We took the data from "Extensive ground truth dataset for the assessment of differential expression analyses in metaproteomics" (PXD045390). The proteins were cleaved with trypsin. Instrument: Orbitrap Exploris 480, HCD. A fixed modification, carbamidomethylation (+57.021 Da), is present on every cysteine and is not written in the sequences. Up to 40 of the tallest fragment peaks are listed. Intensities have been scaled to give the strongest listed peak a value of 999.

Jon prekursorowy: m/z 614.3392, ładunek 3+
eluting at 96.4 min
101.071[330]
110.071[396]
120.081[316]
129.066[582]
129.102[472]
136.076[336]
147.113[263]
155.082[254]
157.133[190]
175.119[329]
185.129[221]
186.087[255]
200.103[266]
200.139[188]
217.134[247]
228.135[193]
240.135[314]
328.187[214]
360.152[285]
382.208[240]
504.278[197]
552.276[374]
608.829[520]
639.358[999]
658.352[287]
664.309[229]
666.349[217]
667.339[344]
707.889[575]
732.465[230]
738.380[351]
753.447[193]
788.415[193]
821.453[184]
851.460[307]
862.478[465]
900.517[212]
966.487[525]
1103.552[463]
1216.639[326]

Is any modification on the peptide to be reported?
No, nothing to report.

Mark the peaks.
101.071: a2 | 110.071: H immonium | 129.066: b2 | 136.076: Y immonium | 157.133: int. LA-CO | 175.119: y1 | 185.129: int. LA | 186.087: int. AN | 200.103: b3 | 200.139: int. NL-CO | 228.135: int. NL | 504.278: y4 | 552.276: y9^2 | 608.829: y10^2 | 658.352: y11^2 | 667.339: y5 | 707.889: y12^2 | 738.380: y6 | 821.453: y14^2 | 851.460: y7 | 966.487: y8 | 1103.552: y9 | 1216.639: y10

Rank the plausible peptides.
AGANLVVLHDLAYETVR
Confidence: probable, 90%
Other contenders: nothing close

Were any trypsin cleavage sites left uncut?
Zero missed sites.